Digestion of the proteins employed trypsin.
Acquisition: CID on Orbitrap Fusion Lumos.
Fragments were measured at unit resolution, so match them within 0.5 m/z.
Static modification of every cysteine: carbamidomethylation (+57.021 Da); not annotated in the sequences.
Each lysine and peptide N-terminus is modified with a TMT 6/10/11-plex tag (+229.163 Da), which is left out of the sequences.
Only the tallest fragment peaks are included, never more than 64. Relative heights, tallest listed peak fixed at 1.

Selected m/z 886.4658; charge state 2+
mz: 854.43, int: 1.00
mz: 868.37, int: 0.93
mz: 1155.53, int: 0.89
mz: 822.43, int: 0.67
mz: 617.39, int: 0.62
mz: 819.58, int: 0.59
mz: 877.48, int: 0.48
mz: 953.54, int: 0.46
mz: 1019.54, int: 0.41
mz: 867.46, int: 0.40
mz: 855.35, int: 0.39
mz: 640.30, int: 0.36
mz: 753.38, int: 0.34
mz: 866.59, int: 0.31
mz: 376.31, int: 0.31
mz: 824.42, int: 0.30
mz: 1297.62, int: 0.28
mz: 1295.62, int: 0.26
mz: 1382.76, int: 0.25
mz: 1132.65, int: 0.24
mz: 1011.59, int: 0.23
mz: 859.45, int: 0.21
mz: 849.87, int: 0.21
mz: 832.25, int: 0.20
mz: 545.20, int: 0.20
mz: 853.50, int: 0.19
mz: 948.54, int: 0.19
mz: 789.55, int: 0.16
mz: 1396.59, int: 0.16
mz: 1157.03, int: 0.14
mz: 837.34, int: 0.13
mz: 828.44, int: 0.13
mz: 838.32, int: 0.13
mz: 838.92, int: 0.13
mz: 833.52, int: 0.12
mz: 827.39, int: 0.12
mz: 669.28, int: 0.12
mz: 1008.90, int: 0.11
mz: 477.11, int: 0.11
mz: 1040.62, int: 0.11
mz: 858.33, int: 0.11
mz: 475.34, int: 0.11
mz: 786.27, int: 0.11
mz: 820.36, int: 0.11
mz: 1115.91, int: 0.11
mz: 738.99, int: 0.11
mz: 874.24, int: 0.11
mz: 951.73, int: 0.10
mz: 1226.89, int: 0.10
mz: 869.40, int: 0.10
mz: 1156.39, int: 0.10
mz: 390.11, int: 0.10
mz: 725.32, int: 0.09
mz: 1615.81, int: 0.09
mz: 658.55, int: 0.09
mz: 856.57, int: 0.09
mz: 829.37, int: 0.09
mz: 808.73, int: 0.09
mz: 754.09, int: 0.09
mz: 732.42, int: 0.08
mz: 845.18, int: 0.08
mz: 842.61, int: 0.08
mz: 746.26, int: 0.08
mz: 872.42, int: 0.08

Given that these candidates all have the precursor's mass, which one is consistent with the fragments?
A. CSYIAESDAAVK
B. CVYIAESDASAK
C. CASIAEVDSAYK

Answer: A

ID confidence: secure
Fragment assignments:
mz,ion
376.31,y1
390.11,b1
475.34,y2
477.11,b2
617.39,y4
640.30,b3
725.32,a4
732.42,y5
753.38,b4
819.58,y6
824.42,b5
877.48,p-H2O++
948.54,y7
953.54,b6
1019.54,y8
1040.62,b7
1132.65,y9
1155.53,b8
1156.39,b8 isotope
1295.62,y10
1297.62,b10
1382.76,y11
1396.59,b11